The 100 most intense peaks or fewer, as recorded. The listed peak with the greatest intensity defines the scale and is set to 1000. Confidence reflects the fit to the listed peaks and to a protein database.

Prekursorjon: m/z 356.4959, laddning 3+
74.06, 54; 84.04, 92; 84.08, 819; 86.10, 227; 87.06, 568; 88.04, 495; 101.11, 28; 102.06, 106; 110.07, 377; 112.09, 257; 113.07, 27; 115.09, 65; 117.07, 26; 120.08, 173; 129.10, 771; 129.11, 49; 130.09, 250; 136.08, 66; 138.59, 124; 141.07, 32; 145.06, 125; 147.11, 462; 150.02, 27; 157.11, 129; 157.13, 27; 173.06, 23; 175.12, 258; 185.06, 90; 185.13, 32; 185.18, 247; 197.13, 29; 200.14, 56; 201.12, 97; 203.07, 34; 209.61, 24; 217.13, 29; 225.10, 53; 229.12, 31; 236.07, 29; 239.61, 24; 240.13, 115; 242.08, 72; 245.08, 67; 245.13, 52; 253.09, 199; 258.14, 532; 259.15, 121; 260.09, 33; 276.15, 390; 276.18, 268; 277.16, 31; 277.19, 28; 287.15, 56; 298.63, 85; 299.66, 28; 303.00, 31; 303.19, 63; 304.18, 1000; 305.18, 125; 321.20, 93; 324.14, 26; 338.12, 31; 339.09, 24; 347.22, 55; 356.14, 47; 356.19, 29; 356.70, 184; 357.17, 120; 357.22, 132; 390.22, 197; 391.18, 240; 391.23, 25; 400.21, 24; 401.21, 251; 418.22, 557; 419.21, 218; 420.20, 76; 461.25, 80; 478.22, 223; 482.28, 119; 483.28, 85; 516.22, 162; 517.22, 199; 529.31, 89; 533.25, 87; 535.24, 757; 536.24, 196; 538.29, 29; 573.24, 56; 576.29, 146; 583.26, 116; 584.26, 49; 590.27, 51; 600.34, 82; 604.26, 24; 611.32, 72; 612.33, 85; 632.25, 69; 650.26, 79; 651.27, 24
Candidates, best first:
1. RFNDGSDEK: 0.99
Chemical formula: C43H66N14O18 | Monoisotopic mass: 1066.4680 Da | Precursor mass error: -1.9 ppm | Bond coverage: 7 of 8 | From protein: ATP synthase F(1) complex subunit alpha, mitochondrial (ATP5F1A, P25705) | Location: 231-239 | Order not fixed by the main ion series: R1-F2
Assignments: [(147.11, "y1"), (74.06, "y1 2+"), (276.15, "y2"), (391.18, "y3"), (478.22, "y4"), (239.61, "y4 2+"), (535.24, "y5"), (650.26, "y6"), (304.18, "b2"), (418.22, "b3"), (209.61, "b3 2+"), (533.25, "b4"), (590.27, "b5"), (129.10, "y1-H2O"), (130.09, "y1-NH3"), (258.14, "y2-H2O"), (517.22, "y5-H2O"), (632.25, "y6-H2O"), (287.15, "b2-NH3"), (400.21, "b3-H2O"), (516.22, "b4-NH3"), (573.24, "b5-NH3"), (129.11, "a1"), (276.18, "a2"), (390.22, "a3"), (117.07, "GS-CO internal"), (145.06, "GS internal"), (173.06, "DG internal"), (185.06, "SD-H2O internal"), (203.07, "SD internal"), (242.08, "DGS-H2O internal"), (245.08, "DE internal"), (260.09, "DGS internal"), (84.04, "Imm-E-H2O"), (84.08, "Imm-K-NH3"), (87.06, "Imm-N"), (88.04, "Imm-D"), (101.11, "Imm-K"), (102.06, "Imm-E"), (112.09, "Imm-R-NH3"), (120.08, "Imm-F"), (277.16, "y2 isotope"), (277.19, "a2 isotope"), (305.18, "b2 isotope"), (391.23, "a3 isotope"), (536.24, "y5 isotope"), (651.27, "y6 isotope")]

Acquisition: The sample originates from Homo sapiens. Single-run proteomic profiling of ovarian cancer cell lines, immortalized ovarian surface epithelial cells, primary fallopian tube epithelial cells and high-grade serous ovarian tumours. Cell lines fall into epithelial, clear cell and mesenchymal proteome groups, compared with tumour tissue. The sample: material: high-grade serous ovarian tumour tissue; clinical group: high-grade serous ovarian cancer. Protein cleavage by trypsin. Fragmentation was done with HCD.